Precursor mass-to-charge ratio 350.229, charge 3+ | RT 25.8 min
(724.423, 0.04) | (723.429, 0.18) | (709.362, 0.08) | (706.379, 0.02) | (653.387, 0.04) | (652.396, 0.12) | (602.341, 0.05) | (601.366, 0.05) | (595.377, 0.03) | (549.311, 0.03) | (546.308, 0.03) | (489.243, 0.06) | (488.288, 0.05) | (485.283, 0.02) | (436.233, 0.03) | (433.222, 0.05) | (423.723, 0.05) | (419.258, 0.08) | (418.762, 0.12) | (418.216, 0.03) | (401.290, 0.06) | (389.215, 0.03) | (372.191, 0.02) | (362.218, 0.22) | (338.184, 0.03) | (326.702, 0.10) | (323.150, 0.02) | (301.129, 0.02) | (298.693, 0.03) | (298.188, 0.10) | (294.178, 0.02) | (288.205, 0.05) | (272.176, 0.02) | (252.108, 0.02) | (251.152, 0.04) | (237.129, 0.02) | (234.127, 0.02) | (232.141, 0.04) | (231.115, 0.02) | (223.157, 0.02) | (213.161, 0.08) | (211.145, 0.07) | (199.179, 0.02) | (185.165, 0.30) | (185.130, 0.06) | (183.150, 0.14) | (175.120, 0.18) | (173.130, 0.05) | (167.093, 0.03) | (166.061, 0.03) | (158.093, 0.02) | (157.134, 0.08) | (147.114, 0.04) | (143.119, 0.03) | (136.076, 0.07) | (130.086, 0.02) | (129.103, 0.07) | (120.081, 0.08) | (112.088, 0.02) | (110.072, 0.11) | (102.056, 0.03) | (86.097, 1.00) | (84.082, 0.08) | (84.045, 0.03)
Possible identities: {"LVIAGH(+57.02)LLR": "90%"}
Mods: carbamidomethylation on H6
Matched intensity: 61%
Bonds covered: 7 of 8
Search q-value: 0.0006
Protein match: Short-chain specific acyl-CoA dehydrogenase, mitochondrial (ACADS, P16219)
Observed mass: 1047.665 Da
Fragment ions: 86.097 L/I immonium; 110.072 H immonium; 112.088 R-NH3 immonium; 157.134 int IA-CO; 158.093 y1-NH3; 175.120 y1; 185.130 int IA; 185.165 a2; 213.161 b2; 288.205 y2; 298.188 y4++; 323.150 int AGH(+57.02); 326.702 y5++; 362.218 y6++; 401.290 y3; 418.762 y7++; 436.233 int IAGH(+57.02); 595.377 y4; 652.396 y5; 723.429 y6

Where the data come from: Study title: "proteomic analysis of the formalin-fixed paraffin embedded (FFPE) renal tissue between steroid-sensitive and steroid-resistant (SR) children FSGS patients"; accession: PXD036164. Sample source (organism): Homo sapiens. Experimental condition: material: kidney biopsy, formalin-fixed paraffin-embedded; clinical group: focal segmental glomerulosclerosis (children). Proteins were cut into peptides with trypsin. Instrument = Q Exactive HF; fragmentation = HCD.